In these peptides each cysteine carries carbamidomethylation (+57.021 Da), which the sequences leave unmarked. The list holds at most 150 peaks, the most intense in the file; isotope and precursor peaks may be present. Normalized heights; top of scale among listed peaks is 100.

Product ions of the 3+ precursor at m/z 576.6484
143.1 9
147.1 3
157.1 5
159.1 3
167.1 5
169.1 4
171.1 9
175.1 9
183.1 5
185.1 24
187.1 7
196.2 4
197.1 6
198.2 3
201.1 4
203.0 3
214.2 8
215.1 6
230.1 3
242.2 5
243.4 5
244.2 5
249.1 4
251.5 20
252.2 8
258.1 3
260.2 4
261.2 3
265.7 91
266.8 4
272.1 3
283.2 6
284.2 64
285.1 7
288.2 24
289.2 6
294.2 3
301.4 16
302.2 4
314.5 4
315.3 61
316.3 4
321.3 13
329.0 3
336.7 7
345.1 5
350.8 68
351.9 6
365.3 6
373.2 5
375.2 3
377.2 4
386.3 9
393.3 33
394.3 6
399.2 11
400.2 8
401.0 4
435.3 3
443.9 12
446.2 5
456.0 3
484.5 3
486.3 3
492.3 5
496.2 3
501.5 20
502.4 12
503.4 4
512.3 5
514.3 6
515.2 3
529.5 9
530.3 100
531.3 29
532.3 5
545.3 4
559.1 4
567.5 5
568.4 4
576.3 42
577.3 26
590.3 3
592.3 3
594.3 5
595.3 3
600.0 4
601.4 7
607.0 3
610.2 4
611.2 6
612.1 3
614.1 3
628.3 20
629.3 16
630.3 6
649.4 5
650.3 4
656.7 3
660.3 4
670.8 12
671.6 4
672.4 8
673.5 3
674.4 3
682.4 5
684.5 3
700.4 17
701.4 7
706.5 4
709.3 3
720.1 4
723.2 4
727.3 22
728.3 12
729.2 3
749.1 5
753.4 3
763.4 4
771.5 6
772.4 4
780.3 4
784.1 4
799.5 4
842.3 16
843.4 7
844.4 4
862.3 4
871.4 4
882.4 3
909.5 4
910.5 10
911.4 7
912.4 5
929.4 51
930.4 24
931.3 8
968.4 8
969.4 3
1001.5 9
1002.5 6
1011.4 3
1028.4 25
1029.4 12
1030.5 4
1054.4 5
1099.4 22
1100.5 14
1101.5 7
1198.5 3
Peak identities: 185.1: y1, 252.2: a2, 265.7: b4²⁺, 284.2: y2, 315.3: b5²⁺, 350.8: b6²⁺, 365.3: a3, 393.3: b3, 394.3: b3 iso1, 399.2: y3, 443.9: b8²⁺, 496.2: y4-H2O, 501.5: b9²⁺, 512.3: b4-H2O, 514.3: y4, 530.3: b4, 531.3: b4 iso1, 628.3: y5, 700.4: b6, 701.4: b6 iso1, 727.3: y6, 728.3: y6 iso1, 799.5: b7, 842.3: y7, 843.4: y7 iso1, 929.4: y8, 930.4: y8 iso1, 1001.5: b9, 1002.5: b9 iso1, 1028.4: y9, 1029.4: y9 iso1, 1099.4: y10, 1100.5: y10 iso1, 1198.5: y11
Peptide call: R[Label:13C(6)15N(4)]LLHVAVSDVNDDVR[Label:13C(6)15N(4)] (99%)
Theoretical neutral mass: 1726.9229 Da
Share of listed intensity explained: 55%
Protein's organism: Homo sapiens

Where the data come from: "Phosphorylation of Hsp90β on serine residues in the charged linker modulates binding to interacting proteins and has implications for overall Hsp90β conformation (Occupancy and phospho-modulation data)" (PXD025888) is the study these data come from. The sample was taken from Homo sapiens. The mass spectrometer was Orbitrap Fusion. Fragment masses are of low resolution, good to about 0.5 m/z.